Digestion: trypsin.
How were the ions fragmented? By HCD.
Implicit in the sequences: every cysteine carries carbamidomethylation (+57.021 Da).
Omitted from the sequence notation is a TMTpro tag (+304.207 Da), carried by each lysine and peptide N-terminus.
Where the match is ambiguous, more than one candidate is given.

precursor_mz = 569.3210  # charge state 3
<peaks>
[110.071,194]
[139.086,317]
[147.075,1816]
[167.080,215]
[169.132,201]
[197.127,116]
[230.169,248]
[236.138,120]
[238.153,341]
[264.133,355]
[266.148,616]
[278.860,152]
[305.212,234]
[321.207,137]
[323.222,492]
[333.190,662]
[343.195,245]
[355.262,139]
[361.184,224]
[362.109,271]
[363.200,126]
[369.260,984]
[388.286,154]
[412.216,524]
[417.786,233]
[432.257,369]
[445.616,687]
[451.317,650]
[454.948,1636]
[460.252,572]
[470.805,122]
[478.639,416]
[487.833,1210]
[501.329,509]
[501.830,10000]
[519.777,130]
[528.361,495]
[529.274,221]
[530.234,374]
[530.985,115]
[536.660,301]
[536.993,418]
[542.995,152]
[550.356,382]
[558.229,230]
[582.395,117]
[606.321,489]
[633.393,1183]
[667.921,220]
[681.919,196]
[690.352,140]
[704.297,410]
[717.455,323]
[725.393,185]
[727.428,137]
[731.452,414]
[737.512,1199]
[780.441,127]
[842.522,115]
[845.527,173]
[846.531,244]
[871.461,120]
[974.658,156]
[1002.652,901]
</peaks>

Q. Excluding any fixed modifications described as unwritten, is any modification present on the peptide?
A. Yes, list phosphorylation on S7.

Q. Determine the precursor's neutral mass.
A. 1704.941 Da. Working: subtract the proton mass 1.00728 from the m/z, then multiply by 3.

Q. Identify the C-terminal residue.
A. Glutamine [Q].

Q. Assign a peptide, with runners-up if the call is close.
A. KPPAPPS[+79.9663]PVQ [99%]

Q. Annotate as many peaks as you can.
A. 501.830 is b4++, 147.075 is y1+, 737.512 is b1+, 633.393 is b7-H3PO4++, 369.260 is b1++, 1002.652 is b4+, 266.148 is internal PPA, 460.252 is internal PPAPP, 412.216 is y4-H3PO4+, 606.321 is y6-H3PO4+, 536.993 is p-H3PO4+++ iso1, 731.452 is b9-H3PO4++, 704.297 is y6+, 550.356 is b5++, 536.660 is p-H3PO4+++, 362.109 is internal PPS[+79.9663], 343.195 is y3+, 305.212 is tag ion, 417.786 is b2++, 558.229 is internal PPS[+79.9663]PV, 169.132 is internal PV-CO, 681.919 is b8-H3PO4++, 974.658 is a4+, 780.441 is b9++, 363.200 is internal PPAP, 871.461 is y9-H3PO4+, 197.127 is internal PV

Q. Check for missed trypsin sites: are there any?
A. Zero missed sites.